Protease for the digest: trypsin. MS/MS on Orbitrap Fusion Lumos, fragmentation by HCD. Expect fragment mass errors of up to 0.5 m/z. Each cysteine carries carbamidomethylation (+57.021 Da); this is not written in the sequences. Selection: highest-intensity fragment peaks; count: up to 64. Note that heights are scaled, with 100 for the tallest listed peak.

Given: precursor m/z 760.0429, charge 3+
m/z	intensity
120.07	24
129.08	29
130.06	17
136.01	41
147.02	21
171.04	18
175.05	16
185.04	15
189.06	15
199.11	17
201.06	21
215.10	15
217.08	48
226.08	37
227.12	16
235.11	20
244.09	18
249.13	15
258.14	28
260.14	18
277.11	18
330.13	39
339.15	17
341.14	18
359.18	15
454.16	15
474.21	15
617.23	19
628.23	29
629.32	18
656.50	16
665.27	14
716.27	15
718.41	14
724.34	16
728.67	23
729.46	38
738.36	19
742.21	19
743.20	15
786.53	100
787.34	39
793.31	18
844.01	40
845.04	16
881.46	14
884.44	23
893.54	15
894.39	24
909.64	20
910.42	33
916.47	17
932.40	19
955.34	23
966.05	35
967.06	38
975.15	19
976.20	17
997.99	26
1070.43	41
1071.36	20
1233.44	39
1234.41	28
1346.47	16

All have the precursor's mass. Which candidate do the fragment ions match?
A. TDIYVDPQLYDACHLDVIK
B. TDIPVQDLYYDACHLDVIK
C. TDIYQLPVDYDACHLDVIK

A - TDIYVDPQLYDACHLDVIK.

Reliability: 0.99
Ions assigned: y(1)-H2O = 129.08, immonium Y = 136.01, y(1) = 147.02, a(2) = 189.06, b(2) = 217.08, y(2) = 260.14, b(3) = 330.13, y(3)-H2O = 341.14, y(3) = 359.18, y(4) = 474.21, y(10)^2 = 617.23, y(6) = 724.34, y(12)^2 = 738.36, y(13)^2 = 786.53, y(14)^2 = 844.01, y(7) = 884.44, y(15)^2 = 893.54, b(8) = 932.40, y(8) = 955.34, y(16)-H2O^2 = 966.05, y(16)^2 = 975.15, y(9) = 1070.43, y(9) iso1 = 1071.36, y(10) = 1233.44, y(10) iso1 = 1234.41, y(11) = 1346.47